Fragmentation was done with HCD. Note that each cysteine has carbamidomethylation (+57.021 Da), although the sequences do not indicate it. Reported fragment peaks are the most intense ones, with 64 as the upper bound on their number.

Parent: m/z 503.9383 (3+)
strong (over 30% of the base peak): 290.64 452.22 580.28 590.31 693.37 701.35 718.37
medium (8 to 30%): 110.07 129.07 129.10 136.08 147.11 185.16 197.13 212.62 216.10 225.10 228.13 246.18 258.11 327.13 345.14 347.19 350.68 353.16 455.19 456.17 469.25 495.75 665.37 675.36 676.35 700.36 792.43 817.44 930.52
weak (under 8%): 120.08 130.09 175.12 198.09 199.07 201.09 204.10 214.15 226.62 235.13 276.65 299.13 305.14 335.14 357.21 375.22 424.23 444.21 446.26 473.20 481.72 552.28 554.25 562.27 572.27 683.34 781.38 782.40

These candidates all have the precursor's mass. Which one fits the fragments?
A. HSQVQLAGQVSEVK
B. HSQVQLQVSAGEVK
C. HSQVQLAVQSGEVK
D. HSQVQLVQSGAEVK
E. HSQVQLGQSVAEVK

Choose D, HSQVQLVQSGAEVK. Looking at matched b and y ions, we get 13 for A, 14 for B, 13 for C, 17 for D and 14 for E.

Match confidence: 99%
Matched peaks:
| m/z | ion |
|---|---|
| 110.07 | imm. H |
| 129.07 | internal GA |
| 129.10 | y1-H2O+ |
| 130.09 | y1-NH3+ |
| 147.11 | y1+ |
| 198.09 | internal SQ-H2O |
| 201.09 | internal AE |
| 216.10 | internal SQ |
| 225.10 | b2+ |
| 226.62 | b4++ |
| 228.13 | internal QV |
| 246.18 | y2+ |
| 258.11 | internal GAE |
| 290.64 | b5++ |
| 335.14 | b3-H2O+ |
| 345.14 | internal SGAE |
| 347.19 | b6++ |
| 350.68 | y7-H2O++ |
| 353.16 | b3+ |
| 357.21 | y3-H2O+ |
| 375.22 | y3+ |
| 424.23 | a4+ |
| 446.26 | y4+ |
| 452.22 | b4+ |
| 495.75 | b9-NH3++ |
| 552.28 | a5+ |
| 562.27 | b5-H2O+ |
| 580.28 | b5+ |
| 590.31 | y6+ |
| 665.37 | a6+ |
| 675.36 | b6-H2O+ |
| 693.37 | b6+ |
| 700.36 | y7-H2O+ |
| 701.35 | y7-NH3+ |
| 718.37 | y7+ |
| 792.43 | b7+ |
| 817.44 | y8+ |
| 930.52 | y9+ |